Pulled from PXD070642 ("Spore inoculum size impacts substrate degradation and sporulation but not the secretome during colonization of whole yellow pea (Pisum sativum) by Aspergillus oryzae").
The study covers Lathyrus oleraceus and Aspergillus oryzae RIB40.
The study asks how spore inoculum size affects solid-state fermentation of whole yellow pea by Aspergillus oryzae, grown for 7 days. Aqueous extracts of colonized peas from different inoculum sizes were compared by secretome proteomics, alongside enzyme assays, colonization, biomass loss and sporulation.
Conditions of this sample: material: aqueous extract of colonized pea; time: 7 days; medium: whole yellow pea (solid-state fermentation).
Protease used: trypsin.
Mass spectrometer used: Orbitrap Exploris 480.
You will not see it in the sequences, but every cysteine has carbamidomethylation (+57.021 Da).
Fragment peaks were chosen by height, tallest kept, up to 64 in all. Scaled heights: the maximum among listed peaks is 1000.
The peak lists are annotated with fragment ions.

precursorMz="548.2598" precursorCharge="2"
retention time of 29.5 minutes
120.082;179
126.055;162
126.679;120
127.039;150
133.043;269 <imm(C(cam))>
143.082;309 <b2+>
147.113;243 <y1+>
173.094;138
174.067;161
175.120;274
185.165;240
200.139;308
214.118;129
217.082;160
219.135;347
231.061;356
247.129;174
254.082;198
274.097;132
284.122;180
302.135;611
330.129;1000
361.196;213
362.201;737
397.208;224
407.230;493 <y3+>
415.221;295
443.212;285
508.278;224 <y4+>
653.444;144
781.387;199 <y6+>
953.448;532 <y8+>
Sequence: AAGDCITPYK, near certain, 99%
Mods: only the fixed ones
Error: -1.5 ppm
Share of listed intensity explained: 25%
Backbone bonds with an ion: 5 of 9
From protein: DNA, SC038 (AO090038000016, Q2U3I9)
Location: 261-270
Protein's organism: Aspergillus oryzae